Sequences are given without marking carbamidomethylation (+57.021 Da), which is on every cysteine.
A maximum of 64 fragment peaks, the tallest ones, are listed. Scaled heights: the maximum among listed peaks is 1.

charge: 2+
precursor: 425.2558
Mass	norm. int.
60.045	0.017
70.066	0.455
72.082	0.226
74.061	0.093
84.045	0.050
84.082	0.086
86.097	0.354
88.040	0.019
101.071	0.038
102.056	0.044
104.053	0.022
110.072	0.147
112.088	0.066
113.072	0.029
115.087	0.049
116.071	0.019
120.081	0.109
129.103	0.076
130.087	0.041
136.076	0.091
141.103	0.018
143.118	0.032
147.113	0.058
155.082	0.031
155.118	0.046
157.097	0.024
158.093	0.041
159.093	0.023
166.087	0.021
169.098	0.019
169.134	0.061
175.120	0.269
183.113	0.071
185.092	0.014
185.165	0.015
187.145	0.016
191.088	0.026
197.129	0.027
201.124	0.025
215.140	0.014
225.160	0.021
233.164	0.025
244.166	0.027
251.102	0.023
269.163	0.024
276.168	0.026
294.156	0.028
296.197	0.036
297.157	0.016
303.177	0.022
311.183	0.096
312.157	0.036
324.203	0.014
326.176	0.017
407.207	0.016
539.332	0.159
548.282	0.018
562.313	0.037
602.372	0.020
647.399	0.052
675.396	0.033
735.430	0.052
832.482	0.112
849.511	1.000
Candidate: PGRPPGIR
Reliability: high, 90%
Monoisotopic mass: 848.4981 Da
Error: -1.2 ppm
Explained intensity: 56%
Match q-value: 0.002
Source protein: LexA repressor (lexA2, A0ABY3YYS8)
Location: 44-51
Organism: Streptomyces rimosus
Stretches of unproven order: P1-G2, P4-G6
Interpreted peaks: 70.066: immonium P; 86.097: immonium L/I; 112.088: immonium R-NH3; 155.082: b2+; 158.093: y1-NH3+; 175.120: y1+; 294.156: b3-NH3+; 311.183: b3+; 539.332: y5+; 562.313: b6+; 647.399: a7+; 675.396: b7+; 735.430: y7-NH3+; 849.511: precursor+

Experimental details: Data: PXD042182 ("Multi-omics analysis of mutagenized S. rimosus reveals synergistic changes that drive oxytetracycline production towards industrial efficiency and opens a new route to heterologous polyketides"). Organism(s): Streptomyces rimosus subsp. rimosus. Sample conditions: material: cells. For digestion, trypsin was used. The peptides were measured on Q Exactive HF. Fragments with a clear isotope pattern were recalculated as singly charged ions.